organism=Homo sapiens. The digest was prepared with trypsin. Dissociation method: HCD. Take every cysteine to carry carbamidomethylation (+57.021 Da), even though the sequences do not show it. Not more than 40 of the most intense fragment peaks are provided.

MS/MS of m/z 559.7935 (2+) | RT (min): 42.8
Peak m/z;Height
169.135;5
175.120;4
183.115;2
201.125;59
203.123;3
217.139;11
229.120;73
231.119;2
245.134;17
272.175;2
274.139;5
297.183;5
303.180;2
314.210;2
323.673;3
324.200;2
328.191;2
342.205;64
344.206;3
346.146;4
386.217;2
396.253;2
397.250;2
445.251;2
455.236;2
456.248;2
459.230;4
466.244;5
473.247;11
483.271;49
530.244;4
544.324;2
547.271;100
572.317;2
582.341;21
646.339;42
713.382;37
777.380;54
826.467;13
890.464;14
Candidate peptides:
1) DLLMVPM[Oxidation]QR: 99%
Modifications: oxidation on M7
Elemental formula: C47H83N13O14S2
Error: +9.0 ppm
Protein: Proto-oncogene vav (VAV1, P15498)
Position in protein: 324-332
Species: Homo sapiens
Residues the ladder does not order: D1-L2, P6-M7
Peak annotations: 547.271 (y4), 229.120 (b2), 342.205 (b3), 201.125 (a2), 777.380 (y6), 483.271 (y4-CH4SO), 646.339 (y5), 713.382 (y6-CH4SO), 582.341 (y5-CH4SO), 245.134 (int. LM), 890.464 (y7), 826.467 (y7-CH4SO), 473.247 (b4), 217.139 (int. LM-CO), 274.139 (y4^2+), 530.244 (y4-NH3), 175.120 (y1), 203.123 (int. MV-CO), 323.673 (y5^2+), 344.206 (int. LMV), 314.210 (a3), 455.236 (b4-H2O), 303.180 (y2), 386.217 (y3-CH4SO), 544.324 (a5), 445.251 (a4), 572.317 (b5), 231.119 (int. MV)